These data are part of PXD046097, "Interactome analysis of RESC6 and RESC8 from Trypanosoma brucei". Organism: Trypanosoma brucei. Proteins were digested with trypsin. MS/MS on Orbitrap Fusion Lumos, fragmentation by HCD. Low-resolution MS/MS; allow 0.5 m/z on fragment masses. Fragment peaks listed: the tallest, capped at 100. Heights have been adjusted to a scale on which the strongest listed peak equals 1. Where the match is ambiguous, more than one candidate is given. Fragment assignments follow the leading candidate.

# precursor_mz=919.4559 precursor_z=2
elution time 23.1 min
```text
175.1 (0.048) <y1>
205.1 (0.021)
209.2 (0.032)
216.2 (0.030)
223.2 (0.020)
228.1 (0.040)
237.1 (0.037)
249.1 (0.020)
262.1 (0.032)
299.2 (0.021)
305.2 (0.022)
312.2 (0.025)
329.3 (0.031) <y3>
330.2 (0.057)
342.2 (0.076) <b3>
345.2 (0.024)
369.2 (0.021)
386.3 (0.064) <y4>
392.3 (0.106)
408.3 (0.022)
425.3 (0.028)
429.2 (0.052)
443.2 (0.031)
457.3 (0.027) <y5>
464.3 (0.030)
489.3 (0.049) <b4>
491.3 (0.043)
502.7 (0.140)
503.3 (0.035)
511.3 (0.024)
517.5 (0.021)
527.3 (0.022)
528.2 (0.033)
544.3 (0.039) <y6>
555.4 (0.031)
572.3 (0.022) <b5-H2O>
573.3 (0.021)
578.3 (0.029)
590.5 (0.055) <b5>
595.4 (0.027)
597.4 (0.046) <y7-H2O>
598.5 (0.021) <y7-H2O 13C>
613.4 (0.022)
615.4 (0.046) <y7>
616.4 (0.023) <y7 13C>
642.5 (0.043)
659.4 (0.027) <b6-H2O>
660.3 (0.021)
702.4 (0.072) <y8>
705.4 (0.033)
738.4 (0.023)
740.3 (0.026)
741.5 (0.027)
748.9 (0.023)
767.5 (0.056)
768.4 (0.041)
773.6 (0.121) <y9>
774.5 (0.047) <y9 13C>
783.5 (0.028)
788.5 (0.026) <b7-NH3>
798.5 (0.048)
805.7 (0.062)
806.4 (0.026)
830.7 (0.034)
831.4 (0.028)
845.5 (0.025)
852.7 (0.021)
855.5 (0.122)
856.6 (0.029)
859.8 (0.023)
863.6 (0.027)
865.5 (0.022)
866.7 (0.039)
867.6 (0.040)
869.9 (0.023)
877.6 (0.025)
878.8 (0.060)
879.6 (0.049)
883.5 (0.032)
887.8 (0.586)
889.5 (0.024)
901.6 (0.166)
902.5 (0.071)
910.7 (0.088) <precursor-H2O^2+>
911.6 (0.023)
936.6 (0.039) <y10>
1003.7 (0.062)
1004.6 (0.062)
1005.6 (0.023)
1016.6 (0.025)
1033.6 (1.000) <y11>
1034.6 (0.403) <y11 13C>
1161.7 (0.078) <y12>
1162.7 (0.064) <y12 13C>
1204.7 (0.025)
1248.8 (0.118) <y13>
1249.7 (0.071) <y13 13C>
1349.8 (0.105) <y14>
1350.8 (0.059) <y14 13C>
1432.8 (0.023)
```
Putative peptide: LNNM[Oxidation]TSKPYASASAGPGR (confidence 0.99)
Mods: oxidation on M4
Precursor error: +10.0 ppm
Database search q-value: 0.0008
Source protein: CS domain-containing protein (Tb11.01.3290, Q383D2)
Position in protein: 542-559
Observed mass: 1836.897 Da